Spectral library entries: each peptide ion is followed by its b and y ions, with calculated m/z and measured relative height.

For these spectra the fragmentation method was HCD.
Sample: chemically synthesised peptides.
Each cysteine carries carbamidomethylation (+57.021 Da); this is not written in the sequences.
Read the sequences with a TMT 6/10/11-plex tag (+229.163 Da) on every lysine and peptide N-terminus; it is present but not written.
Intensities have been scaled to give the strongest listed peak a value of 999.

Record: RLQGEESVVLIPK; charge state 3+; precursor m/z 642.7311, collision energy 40
473.328 999 (y2);
515.280 370 (b7++);
564.814 360 (b8++);
614.348 240 (b9++);
376.276 220 (y1);
1128.621 150 (b8);
471.764 140 (b6++);
1029.553 120 (b7);
237.168 100 (y2++);
1227.689 100 (b9);
586.413 90 (y3);
407.243 50 (b5++);
942.521 50 (b6);
699.497 40 (y4);
1340.774 40 (b10);
670.890 30 (b10++);
386.271 20 (b1);
798.565 20 (y5);
813.478 20 (b5)

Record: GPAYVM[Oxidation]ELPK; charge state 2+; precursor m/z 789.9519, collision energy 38
473.328 999 (y2);
618.345 300 (b4);
287.192 270 (b1);
455.282 220 (b3);
717.413 160 (b5);
376.276 140 (y1);
586.413 130 (y3);
715.455 100 (y4);
384.244 40 (b2);
993.491 30 (b7);
864.449 10 (b6);
1106.575 10 (b8)

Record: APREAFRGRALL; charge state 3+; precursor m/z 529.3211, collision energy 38
452.280 999 (y8++);
301.207 480 (b1);
277.684 330 (b3++);
643.378 260 (y11++);
132.102 250 (y1);
516.801 190 (y9++);
342.206 180 (b4++);
557.820 150 (b8++);
683.404 140 (b4);
451.258 120 (b6++);
245.186 100 (y2);
554.361 100 (b3);
377.724 90 (b5++);
635.870 90 (b9++);
903.552 60 (y8);
416.761 50 (y7++);
671.389 40 (b10++);
1032.595 40 (y9);
343.227 30 (y6++);
832.515 30 (y7)

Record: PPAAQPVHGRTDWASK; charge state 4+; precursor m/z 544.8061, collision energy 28
741.904 999 (y11++);
643.844 749 (y9++);
566.350 629 (b4);
495.313 619 (b3);
694.409 470 (b5);
575.314 250 (y8++);
463.308 230 (y2);
720.424 230 (y4);
693.378 200 (y10++);
376.276 180 (y1);
429.565 140 (y9+++);
534.345 110 (y3);
494.939 80 (y11+++);
486.267 60 (b12+++);
327.223 50 (b1);
728.897 50 (b12++);
890.530 50 (b7);
925.497 40 (y15++);
936.499 30 (y6);
548.293 20 (b13+++);
617.334 20 (y15+++);
805.934 20 (y12++);
835.451 20 (y5);
841.452 20 (y13++);
462.588 10 (y10+++);
546.804 10 (y7++);
571.972 10 (b14+++);
821.936 10 (b13++);
876.971 10 (y14++)

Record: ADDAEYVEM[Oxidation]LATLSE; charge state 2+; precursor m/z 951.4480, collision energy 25
993.473 999 (b7);
894.404 666 (b6);
235.092 444 (y2);
731.341 407 (b5);
1122.515 407 (b8);
1269.551 333 (b9);
449.224 222 (y4);
348.177 185 (y3);
520.261 111 (y5);
531.261 111 (b3);
1382.635 111 (b10);
1453.672 111 (b11);
148.060 74 (y1);
602.298 74 (b4);
633.345 74 (y6)

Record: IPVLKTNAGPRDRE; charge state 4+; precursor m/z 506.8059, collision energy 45
343.254 999 (b1);
539.375 330 (b3);
304.162 290 (y2);
561.323 280 (y13+++);
505.362 170 (b5++);
419.188 60 (y3);
440.307 50 (b2);
555.886 50 (b6++);
612.908 50 (b7++);
652.460 50 (b4);
574.354 40 (b12+++);
841.481 40 (y13++);
336.675 30 (y5++);
400.704 30 (y7++);
508.249 30 (y9++);
365.186 20 (y6++);
743.420 20 (y11++);
792.955 20 (y12++);
148.060 10 (y1);
457.726 10 (y8++);
495.949 10 (y11+++);
528.972 10 (y12+++)

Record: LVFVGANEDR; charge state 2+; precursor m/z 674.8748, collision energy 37
175.119 999 (y1);
343.254 839 (b1);
442.323 609 (b2);
589.391 609 (b3);
1006.495 460 (y9);
290.146 440 (y2);
907.427 420 (y8);
745.481 320 (b5);
688.460 280 (b4);
661.290 230 (y6);
760.358 190 (y7);
816.518 170 (b6);
1174.631 160 (b9);
930.561 100 (b7);
1059.604 70 (b8);
604.269 50 (y5);
419.188 40 (y3);
533.231 40 (y4)

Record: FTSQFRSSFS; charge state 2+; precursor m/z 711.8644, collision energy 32
659.343 999 (b9++);
498.777 789 (b6++);
693.377 669 (b4);
377.239 649 (b1);
1046.490 400 (y9);
585.809 390 (b8++);
253.118 290 (y2);
478.286 230 (b2);
542.293 220 (b7++);
840.445 200 (b5);
945.442 170 (y8);
565.318 160 (b3);
730.352 100 (y6);
858.410 60 (y7);
427.182 40 (y4);
340.150 30 (y3)

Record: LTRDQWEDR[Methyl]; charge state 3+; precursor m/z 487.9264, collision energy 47
189.135 999 (y1);
304.162 330 (y2);
343.254 270 (b1);
433.204 230 (y3);
358.219 120 (b4++);
444.302 110 (b2);
619.283 100 (y4);
747.342 60 (y5);
862.369 60 (y6);
715.430 50 (b4);
300.705 40 (b3++);
422.248 20 (b5++);
515.288 20 (b6++);
579.809 10 (b7++)

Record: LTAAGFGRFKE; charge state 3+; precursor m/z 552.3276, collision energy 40
643.398 999 (b5);
656.864 649 (y10++);
652.387 639 (y3);
515.339 619 (b3);
505.318 579 (y2);
343.254 559 (b1);
586.376 380 (b4);
444.302 310 (b2);
502.298 260 (b8++);
606.340 160 (y9++);
570.822 130 (y8++);
790.466 130 (b6);
535.303 100 (y7++);
847.488 100 (b7);
865.509 80 (y5);
1069.599 80 (y7);
148.060 70 (y1);
433.258 70 (y5++);
1140.636 70 (y8);
404.748 60 (y4++);
506.793 40 (y6++);
1211.673 40 (y9);
1312.721 40 (y10);
575.832 30 (b9++);
1012.578 30 (y6)

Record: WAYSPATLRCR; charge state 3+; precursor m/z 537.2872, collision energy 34
487.287 999 (b2);
737.382 749 (b4);
650.350 729 (b3);
175.119 569 (y1);
597.806 420 (y10++);
416.250 320 (b1);
437.240 250 (y7++);
562.287 180 (y9++);
335.150 170 (y2);
480.756 170 (y8++);
873.472 170 (y7);
960.504 130 (y8);
718.371 100 (b10++);
638.356 90 (b9++);
776.420 80 (y6);
1194.605 70 (y10);
353.195 60 (y5++);
905.472 60 (b6);
1006.520 60 (b7);
1123.568 50 (y9);
302.671 30 (y4++)